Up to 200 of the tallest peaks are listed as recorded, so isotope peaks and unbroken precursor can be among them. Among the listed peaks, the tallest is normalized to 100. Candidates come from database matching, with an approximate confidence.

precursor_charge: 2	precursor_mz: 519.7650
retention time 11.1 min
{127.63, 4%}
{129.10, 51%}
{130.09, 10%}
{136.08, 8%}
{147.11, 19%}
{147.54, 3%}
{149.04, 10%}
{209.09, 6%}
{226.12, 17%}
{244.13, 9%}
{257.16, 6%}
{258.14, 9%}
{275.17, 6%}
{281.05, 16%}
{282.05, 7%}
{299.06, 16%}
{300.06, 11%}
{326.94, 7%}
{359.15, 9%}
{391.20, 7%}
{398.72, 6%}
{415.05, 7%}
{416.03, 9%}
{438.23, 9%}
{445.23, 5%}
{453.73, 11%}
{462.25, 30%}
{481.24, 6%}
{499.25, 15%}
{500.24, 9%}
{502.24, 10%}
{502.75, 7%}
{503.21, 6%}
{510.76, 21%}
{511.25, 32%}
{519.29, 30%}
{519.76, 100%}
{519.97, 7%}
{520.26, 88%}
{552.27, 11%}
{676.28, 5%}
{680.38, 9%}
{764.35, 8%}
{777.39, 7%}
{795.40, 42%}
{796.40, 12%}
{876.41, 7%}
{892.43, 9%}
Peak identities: 129.10 (y1-H2O), 130.09 (y1-NH3), 136.08 (imm(Y)), 147.11 (y1), 226.12 (b2-H2O), 244.13 (b2), 257.16 (y2-H2O), 258.14 (y2-NH3), 275.17 (y2), 359.15 (b3), 438.23 (y3), 453.73 (y7-NH3^2), 462.25 (y7^2), 510.76 (precursor-H2O^2), 511.25 (precursor-NH3^2), 519.76 (precursor^2), 552.27 (y4), 680.38 (y5), 764.35 (b6), 777.39 (y6-H2O), 795.40 (y6), 796.40 (y6 13C), 892.43 (b7)
Putative IDs:
  DKDKNYQK [firm, 99%]
Monoisotopic mass: 1037.5142 Da | Precursor error: +1.2 ppm | Protein: Bleomycin hydrolase (BLMH, Q13867) | Protein positions: 237-244 | Taxon: Homo sapiens | Observed mass: 1037.515 Da | Order taken from the database: none

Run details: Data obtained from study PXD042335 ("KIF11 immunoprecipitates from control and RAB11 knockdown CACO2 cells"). The origin of the sample is Homo sapiens. Experimental condition: strain: Caco2; material: cell lysate immunoprecipitate. Digest: trypsin. The fragmentation method was HCD, and the measurements were made on Q Exactive HF.